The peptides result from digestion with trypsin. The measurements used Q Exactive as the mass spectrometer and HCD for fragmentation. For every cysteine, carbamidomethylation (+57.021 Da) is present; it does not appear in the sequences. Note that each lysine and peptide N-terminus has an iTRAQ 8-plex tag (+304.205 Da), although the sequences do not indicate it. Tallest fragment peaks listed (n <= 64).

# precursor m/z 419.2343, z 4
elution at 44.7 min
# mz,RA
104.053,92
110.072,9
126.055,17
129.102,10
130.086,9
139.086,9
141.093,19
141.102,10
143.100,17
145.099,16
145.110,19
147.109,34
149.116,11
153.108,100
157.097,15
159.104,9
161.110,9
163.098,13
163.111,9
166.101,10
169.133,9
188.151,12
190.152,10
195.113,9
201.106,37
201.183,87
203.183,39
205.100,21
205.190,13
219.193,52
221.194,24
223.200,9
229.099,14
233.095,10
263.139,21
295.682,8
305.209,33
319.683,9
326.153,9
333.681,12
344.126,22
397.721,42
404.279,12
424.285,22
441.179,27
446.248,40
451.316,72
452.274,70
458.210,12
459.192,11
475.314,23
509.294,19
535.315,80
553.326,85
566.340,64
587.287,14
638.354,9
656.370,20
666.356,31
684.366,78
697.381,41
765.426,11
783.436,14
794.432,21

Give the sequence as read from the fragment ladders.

The precursor ion (m/z 419.2343, charge 4+) has a neutral mass of 1672.908 Da.

Here is the y series, read from the C-terminus and starting from water plus a proton (19.018):
y1 451.316: +432.298 = K(+304.21)
y2 566.340: +115.024 = D
y3 697.381: +131.041 = M
y4 794.432: +97.051 = P
From the end of the y ladder to the whole peptide (MH+): 879.48 = an unassigned stretch

Reading from the N-terminal end, the b series starts at a proton (1.007):
b1 452.274: +451.267 = F with the terminal +304.21
b2 553.326: +101.052 = T
b3 684.366: +131.040 = M
b4 783.436: +99.070 = V

Between the cleavages of b 783.436 and y 794.432, by the precursor mass: 97.05 = P

The peptide that matches is FTMVPPMDK, with a calculated mass of 1672.914 Da.

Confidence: confident, 99%
Annotated peaks: 451.316: y1 | 566.340: y2 | 697.381: y3 | 794.432: y4 | 397.721: y4^2 | 446.248: y5^2 | 452.274: b1 | 553.326: b2 | 684.366: b3 | 783.436: b4 | 535.315: b2-H2O | 666.356: b3-H2O | 765.426: b4-H2O | 424.285: a1 | 656.370: a3 | 195.113: internal PP | 201.106: internal PM-CO | 205.100: internal TM-CO | 229.099: internal PM | 233.095: internal TM | 326.153: internal PPM | 344.126: internal PMD | 441.179: internal PPMD | 104.053: imm. M | 305.209: whole tag